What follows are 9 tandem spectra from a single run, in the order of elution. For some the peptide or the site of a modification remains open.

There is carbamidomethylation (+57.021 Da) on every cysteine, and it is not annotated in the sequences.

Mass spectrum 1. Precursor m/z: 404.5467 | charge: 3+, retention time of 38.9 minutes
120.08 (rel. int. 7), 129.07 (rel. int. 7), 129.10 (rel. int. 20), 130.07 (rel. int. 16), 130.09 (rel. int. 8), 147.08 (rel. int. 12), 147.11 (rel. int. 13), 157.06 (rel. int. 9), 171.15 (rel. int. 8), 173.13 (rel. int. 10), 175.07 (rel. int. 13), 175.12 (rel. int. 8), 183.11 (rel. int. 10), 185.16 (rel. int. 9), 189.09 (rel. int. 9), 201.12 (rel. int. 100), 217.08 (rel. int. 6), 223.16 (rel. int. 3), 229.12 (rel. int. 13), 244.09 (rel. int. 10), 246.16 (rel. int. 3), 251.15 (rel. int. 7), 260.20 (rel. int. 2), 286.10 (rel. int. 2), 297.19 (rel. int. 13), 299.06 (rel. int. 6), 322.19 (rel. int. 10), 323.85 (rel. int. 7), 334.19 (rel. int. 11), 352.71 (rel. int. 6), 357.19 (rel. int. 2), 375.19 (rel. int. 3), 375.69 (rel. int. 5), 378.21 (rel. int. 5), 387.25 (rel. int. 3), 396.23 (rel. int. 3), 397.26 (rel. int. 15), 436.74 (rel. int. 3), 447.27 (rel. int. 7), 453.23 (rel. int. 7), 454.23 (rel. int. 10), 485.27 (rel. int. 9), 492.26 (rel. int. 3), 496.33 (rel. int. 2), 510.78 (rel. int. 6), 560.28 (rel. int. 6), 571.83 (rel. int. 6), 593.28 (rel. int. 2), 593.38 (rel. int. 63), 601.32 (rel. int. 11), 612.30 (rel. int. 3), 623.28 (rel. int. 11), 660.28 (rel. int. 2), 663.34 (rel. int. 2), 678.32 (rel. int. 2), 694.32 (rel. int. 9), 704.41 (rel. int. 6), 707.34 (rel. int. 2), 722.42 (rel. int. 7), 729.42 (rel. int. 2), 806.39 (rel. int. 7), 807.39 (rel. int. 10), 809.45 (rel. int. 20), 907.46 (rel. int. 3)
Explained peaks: 129.10 y1-H2O; 130.09 y1-NH3; 147.08 SS-CO internal; 147.11 y1; 157.06 SS-H2O internal; 175.07 SS internal; 189.09 SE-CO internal; 201.12 a2; 217.08 SE internal; 223.16 HI-CO internal; 229.12 b2; 251.15 HI internal; 260.20 y2; 297.19 y5^2; 334.19 PVH internal; 352.71 y6-H2O^2; 375.19 LSSS internal; 397.26 y3; 447.27 PVHI internal; 492.26 y9^2; 496.33 y4; 593.38 y5; 704.41 y6-H2O; 722.42 y6; 809.45 y7
Potential peptides:
* DLSSSEPVHIK, probability 0.99
Modifications: none
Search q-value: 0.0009
Source protein: Nucleolar complex protein 3 homolog (Noc3l, Q8VI84)
Location: 113-123
Measured neutral mass: 1210.618 Da

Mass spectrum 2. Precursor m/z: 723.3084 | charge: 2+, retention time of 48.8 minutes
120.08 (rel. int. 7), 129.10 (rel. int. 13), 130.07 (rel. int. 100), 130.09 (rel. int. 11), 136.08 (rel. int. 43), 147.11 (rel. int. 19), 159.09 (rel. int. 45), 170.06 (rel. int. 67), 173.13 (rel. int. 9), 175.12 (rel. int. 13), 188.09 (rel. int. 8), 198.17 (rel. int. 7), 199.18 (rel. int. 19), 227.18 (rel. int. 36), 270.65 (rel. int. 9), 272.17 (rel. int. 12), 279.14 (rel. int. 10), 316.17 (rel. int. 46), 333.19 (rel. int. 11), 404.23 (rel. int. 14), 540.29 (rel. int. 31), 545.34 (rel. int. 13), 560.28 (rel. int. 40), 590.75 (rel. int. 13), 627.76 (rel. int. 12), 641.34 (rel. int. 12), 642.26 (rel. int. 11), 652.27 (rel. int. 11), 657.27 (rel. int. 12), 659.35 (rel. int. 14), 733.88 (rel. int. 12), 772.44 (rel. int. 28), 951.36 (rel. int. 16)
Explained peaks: no assignments
Potential peptides: no confident match
Measured neutral mass: 1444.602 Da

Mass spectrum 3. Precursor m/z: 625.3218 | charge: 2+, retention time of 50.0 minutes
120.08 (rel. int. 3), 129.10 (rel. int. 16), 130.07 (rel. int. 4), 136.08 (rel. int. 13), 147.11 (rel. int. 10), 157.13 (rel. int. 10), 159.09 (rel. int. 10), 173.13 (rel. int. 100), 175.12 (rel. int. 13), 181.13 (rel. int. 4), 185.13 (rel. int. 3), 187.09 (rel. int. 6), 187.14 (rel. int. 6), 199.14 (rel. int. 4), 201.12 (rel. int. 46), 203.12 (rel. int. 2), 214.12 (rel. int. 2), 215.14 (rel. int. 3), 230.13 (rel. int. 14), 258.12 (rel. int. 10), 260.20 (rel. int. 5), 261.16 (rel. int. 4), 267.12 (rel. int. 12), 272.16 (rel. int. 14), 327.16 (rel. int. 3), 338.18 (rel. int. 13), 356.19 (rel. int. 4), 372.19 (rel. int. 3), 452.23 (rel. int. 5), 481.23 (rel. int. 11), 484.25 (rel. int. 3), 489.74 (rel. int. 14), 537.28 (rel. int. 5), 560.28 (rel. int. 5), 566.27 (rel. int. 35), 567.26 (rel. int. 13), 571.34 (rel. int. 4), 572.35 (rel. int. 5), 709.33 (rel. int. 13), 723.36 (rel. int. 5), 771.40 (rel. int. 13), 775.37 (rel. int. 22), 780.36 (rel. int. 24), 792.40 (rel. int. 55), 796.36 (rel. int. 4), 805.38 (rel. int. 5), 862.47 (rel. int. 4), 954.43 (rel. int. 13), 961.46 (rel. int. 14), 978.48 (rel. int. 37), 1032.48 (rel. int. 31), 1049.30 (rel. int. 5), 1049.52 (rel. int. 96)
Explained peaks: no assignments
Potential peptides: no reliable match
Measured neutral mass: 1248.629 Da

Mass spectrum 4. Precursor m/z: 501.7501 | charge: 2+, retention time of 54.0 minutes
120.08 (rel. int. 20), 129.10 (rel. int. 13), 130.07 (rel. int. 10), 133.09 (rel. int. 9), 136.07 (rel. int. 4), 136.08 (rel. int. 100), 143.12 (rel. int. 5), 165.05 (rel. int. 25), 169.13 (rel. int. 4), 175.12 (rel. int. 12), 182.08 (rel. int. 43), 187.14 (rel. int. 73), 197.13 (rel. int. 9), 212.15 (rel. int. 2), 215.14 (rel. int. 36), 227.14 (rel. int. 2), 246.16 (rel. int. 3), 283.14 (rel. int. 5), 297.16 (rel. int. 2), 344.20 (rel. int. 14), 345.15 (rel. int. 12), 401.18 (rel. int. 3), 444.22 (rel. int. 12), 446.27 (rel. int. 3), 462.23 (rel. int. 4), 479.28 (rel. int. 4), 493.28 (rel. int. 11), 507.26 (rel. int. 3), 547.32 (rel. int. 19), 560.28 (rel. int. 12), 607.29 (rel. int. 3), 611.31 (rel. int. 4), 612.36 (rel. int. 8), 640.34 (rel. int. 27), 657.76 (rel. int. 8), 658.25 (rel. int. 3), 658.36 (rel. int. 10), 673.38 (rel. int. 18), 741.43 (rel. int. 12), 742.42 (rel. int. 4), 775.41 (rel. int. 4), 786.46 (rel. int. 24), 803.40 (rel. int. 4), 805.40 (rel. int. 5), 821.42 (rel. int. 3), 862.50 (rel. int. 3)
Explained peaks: no assignments
Potential peptides: no confident match
Measured neutral mass: 1001.486 Da

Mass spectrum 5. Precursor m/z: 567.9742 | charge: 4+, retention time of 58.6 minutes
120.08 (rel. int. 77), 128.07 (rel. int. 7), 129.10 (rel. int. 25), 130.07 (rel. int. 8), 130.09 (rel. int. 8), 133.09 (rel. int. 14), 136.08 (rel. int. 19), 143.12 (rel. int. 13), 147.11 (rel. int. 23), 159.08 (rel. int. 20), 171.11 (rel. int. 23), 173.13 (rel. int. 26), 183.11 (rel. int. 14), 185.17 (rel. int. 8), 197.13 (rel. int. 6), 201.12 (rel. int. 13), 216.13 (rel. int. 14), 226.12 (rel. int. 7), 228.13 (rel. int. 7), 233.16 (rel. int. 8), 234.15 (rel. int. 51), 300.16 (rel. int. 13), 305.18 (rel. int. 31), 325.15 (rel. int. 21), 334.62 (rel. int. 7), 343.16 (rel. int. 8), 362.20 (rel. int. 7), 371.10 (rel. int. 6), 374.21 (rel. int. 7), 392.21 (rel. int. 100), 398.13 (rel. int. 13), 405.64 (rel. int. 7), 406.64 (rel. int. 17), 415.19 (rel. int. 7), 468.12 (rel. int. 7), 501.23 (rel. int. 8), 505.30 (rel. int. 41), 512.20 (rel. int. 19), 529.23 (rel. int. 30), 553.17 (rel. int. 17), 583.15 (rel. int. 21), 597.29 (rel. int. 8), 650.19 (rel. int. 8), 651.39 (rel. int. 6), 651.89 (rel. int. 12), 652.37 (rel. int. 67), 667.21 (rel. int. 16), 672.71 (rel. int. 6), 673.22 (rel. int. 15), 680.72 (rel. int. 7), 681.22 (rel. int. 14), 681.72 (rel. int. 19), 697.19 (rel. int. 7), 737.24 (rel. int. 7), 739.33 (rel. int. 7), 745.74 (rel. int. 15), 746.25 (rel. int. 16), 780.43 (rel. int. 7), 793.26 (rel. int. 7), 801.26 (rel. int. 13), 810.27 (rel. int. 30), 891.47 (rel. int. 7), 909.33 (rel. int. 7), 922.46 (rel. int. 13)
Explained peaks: no assignments
Potential peptides: unknown
Measured neutral mass: 2267.868 Da

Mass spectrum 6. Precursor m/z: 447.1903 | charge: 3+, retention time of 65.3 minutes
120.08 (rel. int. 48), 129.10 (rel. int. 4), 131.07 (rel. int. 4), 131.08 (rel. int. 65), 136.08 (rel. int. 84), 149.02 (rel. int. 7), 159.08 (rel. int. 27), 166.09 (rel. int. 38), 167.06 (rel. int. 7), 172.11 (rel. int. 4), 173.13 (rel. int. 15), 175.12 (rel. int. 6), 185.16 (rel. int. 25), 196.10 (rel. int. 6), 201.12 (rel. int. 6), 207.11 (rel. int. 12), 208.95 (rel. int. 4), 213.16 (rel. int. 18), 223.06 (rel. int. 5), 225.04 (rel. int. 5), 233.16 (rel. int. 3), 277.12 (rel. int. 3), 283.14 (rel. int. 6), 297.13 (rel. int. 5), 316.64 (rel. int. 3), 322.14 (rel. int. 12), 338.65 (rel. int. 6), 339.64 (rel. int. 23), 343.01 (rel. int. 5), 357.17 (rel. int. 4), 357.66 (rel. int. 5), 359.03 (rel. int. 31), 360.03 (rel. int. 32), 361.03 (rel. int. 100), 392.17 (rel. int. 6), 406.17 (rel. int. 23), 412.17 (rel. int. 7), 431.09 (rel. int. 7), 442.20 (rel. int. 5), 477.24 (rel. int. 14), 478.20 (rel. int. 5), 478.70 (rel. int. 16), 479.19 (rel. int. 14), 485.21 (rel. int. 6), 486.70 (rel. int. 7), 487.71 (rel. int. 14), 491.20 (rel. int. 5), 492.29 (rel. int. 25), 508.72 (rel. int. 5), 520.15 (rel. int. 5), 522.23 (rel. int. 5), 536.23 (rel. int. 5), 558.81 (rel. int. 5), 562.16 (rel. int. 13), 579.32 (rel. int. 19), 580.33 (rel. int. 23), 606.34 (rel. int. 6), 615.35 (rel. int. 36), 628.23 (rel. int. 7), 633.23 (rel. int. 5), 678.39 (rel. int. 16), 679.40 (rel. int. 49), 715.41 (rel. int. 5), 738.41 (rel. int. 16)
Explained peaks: no assignments
Potential peptides: no reliable match
Measured neutral mass: 1338.549 Da

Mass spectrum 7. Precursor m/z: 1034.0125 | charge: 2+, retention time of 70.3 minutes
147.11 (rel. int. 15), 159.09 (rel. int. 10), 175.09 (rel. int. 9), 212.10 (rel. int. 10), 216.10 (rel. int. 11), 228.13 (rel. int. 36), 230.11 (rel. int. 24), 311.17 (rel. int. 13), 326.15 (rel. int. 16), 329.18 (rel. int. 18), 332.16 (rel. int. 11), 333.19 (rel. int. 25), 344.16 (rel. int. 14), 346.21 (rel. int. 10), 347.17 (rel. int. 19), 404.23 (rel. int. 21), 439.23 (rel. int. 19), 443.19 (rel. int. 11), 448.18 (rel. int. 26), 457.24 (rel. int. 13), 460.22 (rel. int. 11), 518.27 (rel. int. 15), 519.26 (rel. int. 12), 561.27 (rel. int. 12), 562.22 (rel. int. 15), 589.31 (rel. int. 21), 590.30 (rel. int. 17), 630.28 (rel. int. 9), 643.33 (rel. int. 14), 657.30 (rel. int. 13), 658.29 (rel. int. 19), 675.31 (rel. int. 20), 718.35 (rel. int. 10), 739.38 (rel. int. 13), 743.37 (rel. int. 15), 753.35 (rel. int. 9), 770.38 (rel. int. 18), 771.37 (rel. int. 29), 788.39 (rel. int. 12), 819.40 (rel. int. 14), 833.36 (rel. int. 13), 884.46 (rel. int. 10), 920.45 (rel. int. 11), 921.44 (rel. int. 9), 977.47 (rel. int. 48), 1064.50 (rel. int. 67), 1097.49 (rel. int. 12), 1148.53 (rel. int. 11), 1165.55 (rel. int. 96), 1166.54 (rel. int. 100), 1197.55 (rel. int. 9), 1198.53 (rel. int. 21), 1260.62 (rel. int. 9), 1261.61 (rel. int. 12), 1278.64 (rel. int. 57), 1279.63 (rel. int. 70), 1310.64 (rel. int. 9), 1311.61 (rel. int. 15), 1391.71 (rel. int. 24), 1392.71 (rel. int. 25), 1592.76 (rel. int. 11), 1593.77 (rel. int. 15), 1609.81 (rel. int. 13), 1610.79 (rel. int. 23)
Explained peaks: no assignments
Potential peptides: unidentified
Measured neutral mass: 2066.010 Da

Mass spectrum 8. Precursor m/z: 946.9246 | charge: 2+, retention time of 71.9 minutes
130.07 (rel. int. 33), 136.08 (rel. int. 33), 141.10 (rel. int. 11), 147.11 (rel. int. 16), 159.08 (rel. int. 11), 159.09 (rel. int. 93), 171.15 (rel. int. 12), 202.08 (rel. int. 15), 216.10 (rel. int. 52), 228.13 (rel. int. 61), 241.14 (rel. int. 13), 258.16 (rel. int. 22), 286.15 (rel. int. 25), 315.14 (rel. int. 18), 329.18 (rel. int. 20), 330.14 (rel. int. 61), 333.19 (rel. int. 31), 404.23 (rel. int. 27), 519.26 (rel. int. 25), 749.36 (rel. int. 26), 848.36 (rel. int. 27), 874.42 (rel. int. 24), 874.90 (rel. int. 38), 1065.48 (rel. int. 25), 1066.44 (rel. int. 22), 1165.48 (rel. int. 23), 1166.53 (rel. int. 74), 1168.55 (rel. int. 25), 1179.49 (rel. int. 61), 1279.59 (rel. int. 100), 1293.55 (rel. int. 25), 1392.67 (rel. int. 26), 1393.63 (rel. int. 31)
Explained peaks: no assignments
Potential peptides: no confident match
Measured neutral mass: 1891.835 Da

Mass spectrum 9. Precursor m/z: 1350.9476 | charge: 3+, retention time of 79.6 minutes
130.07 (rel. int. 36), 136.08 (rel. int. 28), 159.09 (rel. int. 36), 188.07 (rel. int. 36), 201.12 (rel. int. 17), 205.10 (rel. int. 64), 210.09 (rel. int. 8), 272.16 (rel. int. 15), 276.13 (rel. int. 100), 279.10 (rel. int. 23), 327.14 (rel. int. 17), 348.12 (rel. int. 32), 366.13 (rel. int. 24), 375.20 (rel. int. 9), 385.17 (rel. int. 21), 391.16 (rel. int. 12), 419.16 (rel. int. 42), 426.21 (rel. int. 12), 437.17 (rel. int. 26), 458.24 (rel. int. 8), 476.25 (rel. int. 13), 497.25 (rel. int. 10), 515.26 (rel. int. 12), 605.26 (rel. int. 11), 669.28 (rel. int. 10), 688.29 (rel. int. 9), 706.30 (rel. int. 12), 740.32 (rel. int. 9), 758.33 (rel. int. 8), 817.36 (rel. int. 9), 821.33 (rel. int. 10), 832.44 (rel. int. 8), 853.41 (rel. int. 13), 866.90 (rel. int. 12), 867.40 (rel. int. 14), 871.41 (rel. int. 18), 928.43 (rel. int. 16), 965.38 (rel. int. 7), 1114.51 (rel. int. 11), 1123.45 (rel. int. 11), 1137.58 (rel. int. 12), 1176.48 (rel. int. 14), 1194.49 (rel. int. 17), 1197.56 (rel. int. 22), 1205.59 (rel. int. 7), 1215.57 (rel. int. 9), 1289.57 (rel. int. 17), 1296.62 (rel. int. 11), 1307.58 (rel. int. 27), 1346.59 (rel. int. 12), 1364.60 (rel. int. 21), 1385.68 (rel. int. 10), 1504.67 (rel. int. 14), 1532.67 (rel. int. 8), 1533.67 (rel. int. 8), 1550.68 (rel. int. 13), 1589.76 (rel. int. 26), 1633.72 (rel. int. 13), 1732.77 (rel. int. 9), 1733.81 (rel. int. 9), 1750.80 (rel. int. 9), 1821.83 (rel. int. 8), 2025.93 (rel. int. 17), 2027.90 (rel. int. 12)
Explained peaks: no assignments
Potential peptides: not identified
Measured neutral mass: 4049.821 Da

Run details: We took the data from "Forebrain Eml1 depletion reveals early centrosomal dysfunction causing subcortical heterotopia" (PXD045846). Species sampled: Mus musculus. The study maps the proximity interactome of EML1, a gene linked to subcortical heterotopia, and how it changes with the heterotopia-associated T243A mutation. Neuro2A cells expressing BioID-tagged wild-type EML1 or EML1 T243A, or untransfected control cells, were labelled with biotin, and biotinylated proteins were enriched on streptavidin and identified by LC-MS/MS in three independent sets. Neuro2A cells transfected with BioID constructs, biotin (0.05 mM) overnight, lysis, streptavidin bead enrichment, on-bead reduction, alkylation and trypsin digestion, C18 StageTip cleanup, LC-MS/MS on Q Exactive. The proteins had been digested by trypsin. Mass spectrometer: Q Exactive. Fragmentation method: HCD.